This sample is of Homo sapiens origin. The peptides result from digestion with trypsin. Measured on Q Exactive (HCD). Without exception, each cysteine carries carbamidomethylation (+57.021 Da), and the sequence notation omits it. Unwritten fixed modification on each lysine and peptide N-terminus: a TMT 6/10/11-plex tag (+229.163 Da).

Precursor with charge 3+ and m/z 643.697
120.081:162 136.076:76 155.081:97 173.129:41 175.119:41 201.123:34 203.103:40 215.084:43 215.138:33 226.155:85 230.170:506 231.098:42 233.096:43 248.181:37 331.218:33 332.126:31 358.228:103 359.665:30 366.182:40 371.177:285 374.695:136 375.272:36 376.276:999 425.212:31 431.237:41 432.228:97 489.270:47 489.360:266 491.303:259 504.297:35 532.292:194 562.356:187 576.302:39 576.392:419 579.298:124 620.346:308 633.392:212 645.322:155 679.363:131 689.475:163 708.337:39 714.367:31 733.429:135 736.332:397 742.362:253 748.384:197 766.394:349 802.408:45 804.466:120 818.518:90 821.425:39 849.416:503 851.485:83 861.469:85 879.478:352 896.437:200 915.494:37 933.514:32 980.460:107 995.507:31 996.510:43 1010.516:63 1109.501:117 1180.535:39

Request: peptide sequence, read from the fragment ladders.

In neutral form, the 3+ precursor at m/z 643.697 has a mass of 1928.069 Da.

The y series is read from the C-terminus and starts from water plus a proton (19.018):
y1 376.276: +357.258 = K(+229.16)
y2 489.360: +113.084 = L/I
y3 576.392: +87.032 = S
y4 689.475: +113.083 = L/I
y5 818.518: +129.043 = E
Beyond the last y ion, up to the whole peptide (MH+): 1110.56 = a gap of unknown composition

We read the b series from the N-terminus, starting from a proton (1.007):
b1 331.218: +330.211 = T with the terminal +229.16
b3 532.292: +201.074 = a gap that could be N + S
b4 679.363: +147.071 = F
b5 766.394: +87.031 = S
b6 879.478: +113.084 = L/I
b7 1010.516: +131.038 = M

From b 1010.516, y 818.518 and the neutral mass: 101.05 = T

From these steps alone: T<gap 201.074>FSLMTELSLK. L is written for L/I.

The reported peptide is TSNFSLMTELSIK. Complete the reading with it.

- SN: calculated 201.075, observed 201.074
Its calculated mass is 1928.069 Da, and the precursor gives 1928.069.

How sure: high
Peak assignments: 120.08 (imm(F)), 230.17 (cleaved tag), 331.22 (b1), 376.28 (y1), 489.36 (y2), 504.30 (a3), 532.29 (b3), 576.39 (y3), 679.36 (b4), 689.48 (y4), 748.38 (b5-H2O), 766.39 (b5), 818.52 (y5), 851.49 (a6), 861.47 (b6-H2O), 879.48 (b6), 1010.52 (b7)